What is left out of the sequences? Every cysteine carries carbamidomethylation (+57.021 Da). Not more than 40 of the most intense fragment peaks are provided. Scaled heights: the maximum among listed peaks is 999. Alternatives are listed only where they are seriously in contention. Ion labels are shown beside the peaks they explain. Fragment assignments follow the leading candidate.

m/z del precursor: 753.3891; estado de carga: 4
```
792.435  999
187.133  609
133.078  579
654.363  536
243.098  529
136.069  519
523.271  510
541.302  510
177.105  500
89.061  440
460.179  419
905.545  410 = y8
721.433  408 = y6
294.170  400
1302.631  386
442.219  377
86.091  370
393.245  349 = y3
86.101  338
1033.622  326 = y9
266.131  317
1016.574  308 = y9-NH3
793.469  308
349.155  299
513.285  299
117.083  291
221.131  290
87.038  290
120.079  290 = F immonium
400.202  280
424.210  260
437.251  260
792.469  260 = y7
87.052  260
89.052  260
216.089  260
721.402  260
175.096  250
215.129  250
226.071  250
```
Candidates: {"TLPSVTGVLNQYNEIAYNQLATNIVFK": "low"}

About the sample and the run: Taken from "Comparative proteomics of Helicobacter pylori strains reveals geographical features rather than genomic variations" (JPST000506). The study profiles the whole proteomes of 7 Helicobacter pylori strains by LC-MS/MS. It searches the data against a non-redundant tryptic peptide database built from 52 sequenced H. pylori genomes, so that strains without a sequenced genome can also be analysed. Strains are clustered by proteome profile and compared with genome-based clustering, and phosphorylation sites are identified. Experimental condition: organism: Helicobacter pylori. The enzyme used for digestion was trypsin.